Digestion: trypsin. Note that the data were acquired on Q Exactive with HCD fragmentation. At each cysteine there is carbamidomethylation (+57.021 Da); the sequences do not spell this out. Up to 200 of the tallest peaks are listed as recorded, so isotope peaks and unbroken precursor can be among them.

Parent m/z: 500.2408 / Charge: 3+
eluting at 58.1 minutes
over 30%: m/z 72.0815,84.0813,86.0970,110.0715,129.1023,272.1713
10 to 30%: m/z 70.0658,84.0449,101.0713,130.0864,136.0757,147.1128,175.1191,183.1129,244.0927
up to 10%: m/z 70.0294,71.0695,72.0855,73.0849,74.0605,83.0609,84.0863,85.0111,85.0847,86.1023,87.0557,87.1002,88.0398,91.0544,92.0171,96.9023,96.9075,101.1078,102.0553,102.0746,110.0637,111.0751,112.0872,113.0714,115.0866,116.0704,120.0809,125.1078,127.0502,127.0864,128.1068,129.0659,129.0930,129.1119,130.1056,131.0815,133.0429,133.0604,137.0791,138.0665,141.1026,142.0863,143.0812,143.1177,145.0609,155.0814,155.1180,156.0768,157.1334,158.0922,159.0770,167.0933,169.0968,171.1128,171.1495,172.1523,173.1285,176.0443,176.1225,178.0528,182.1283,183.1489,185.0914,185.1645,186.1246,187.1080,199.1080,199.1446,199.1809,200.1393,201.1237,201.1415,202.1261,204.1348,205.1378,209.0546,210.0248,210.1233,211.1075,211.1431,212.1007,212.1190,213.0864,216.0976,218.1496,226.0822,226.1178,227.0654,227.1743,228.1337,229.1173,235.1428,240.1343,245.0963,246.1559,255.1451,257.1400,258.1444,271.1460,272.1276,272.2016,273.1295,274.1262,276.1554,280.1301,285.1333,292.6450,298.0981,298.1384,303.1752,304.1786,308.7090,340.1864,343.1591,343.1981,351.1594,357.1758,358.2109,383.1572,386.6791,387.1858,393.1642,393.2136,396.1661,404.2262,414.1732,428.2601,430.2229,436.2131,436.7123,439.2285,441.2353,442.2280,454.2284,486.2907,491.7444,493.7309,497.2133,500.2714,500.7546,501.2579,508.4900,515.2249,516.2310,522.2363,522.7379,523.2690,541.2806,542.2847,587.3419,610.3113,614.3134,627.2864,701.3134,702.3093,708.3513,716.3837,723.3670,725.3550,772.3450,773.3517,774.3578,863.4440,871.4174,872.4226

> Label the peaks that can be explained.
ion	m/z
y1 +R	175.12
y2 +A	246.16
y3 +G	303.18
y4 +T	404.23
y5 +H	541.28
y5²⁺	271.15
y6 +C	701.31
y6²⁺	351.16
y7 +A	772.35
y7²⁺	386.68
y8 +V	871.42
y8²⁺	436.21
y9²⁺ +D	493.73
y10²⁺ +G	522.24
b2 +ID	229.12
b3 +Q	357.18
b12²⁺	627.29
y1-NH3	158.09
y5-H2O	523.27
b2-H2O	211.11
a2	201.12
int(DQV)	343.16
immonium V	72.08
immonium T	74.06
immonium Q-NH3	84.04
immonium L/I	86.10
immonium D	88.04
immonium Q	101.07
immonium H	110.07
immonium R-NH3	112.09
immonium R	129.11
immonium C(cam)	133.04
immonium V isotope	73.08
immonium L/I isotope	87.10
immonium Q isotope	102.07
immonium H isotope	111.08
y1 isotope	176.12
a2 isotope	202.13
y3 isotope	304.18
y8²⁺ isotope	436.71
y10²⁺ isotope	522.74
y5 isotope	542.28
y7 isotope	773.35
y7 2nd isotope	774.36
y8 isotope	872.42

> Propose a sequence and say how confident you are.
IDQVGDVACHTGAR
Reliability: 99%
Apparently also in the isolation window: HFETPIEK, 2+, precursor 500.76. Ions: y1 147.11, y2 276.16, b2 285.13, b3 414.17, y4 486.29, b4 515.22, y5 587.34, y6 716.38, b6 725.36, y7 863.44